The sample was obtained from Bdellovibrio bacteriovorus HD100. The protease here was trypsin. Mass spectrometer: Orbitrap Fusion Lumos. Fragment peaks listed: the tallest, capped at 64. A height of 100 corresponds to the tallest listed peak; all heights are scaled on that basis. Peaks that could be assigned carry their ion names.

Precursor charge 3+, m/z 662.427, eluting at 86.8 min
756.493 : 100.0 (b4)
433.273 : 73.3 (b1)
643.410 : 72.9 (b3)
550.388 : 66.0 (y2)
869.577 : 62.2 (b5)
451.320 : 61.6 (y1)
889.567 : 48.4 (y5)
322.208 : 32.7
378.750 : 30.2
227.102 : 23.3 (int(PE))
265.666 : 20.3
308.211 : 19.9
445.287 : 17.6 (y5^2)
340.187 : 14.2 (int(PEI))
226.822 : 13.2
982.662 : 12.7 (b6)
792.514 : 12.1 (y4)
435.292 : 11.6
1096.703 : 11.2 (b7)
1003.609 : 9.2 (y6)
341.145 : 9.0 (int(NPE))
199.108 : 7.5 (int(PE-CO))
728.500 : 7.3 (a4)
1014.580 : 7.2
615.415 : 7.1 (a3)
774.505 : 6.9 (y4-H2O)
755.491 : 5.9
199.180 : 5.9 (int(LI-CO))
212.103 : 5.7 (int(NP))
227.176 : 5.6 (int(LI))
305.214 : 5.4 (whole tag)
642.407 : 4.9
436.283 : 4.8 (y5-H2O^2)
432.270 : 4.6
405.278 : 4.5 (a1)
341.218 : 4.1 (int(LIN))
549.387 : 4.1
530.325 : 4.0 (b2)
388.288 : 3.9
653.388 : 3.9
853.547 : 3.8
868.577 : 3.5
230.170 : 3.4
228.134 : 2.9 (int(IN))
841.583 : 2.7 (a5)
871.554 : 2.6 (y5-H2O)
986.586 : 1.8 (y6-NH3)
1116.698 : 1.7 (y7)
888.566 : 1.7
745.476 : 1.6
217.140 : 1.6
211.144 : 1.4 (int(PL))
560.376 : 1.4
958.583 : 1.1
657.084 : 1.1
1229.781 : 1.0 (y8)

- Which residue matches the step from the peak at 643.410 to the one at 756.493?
  The interval measures 113.083 and matches leucine or isoleucine (L/I), residue mass 113.084.

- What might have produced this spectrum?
  (+304.21)-QPLILINPEIVK(+304.21)
Estimated probability: 99%

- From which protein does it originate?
  Peptide deformylase (def, Q6MJL6), residues 86 to 97.

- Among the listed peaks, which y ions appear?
  y1, y2, y4, y5, y6, y7 and y8.

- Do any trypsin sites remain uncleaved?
  No missed sites.